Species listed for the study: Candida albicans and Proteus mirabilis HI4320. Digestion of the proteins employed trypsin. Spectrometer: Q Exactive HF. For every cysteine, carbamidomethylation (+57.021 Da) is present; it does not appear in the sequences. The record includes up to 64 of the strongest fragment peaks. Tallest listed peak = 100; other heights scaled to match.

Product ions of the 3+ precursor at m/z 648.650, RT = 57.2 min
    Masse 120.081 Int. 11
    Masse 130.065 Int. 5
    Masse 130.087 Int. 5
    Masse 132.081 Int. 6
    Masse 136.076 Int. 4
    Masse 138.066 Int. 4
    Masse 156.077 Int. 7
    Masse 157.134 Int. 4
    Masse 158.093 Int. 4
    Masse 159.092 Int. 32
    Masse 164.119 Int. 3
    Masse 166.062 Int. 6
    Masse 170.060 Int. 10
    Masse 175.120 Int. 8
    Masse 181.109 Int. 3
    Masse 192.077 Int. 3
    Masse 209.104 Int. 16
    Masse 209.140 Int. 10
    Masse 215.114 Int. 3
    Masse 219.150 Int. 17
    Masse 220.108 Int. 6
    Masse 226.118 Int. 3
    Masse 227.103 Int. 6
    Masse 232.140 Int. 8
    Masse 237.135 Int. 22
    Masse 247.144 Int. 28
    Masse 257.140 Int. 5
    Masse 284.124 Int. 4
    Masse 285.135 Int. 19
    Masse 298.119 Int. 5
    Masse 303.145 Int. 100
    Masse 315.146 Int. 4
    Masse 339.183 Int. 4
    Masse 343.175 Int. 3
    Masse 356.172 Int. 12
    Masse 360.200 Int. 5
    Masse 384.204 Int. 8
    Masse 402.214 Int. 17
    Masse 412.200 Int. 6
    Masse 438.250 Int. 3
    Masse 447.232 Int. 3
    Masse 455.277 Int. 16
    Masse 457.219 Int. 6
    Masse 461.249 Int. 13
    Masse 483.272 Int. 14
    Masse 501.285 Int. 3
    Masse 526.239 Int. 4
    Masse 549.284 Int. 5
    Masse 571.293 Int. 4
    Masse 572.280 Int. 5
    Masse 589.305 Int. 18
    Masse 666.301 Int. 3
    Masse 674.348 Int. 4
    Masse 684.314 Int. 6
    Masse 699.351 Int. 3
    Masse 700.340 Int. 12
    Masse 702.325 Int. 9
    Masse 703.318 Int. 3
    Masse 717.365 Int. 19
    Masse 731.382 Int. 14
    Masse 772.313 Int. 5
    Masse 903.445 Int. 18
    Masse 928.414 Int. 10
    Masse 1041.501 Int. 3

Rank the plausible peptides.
{"AHFTSTGPEIWQQTQGR": 0.99}

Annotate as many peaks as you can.
* 159.092 = W immonium
* 717.365 = y6
* 903.445 = y7
* 589.305 = y5
* 209.104 = b2
* 461.249 = y4
* 700.340 = y6-NH3
* 356.172 = b3
* 120.081 = F immonium
* 928.414 = b9
* 702.325 = b7
* 232.140 = y2
* 175.120 = y1
* 684.314 = b7-H2O
* 220.108 = b4-H2O²⁺
* 457.219 = b4
* 360.200 = y3
* 572.280 = y5-NH3
* 526.239 = b5-H2O
* 158.093 = y1-NH3
* 571.293 = y5-H2O
* 284.124 = int GPE
* 699.351 = y6-H2O
* 215.114 = y2-NH3
* 343.175 = y3-NH3
* 181.109 = a2
* 1041.501 = b10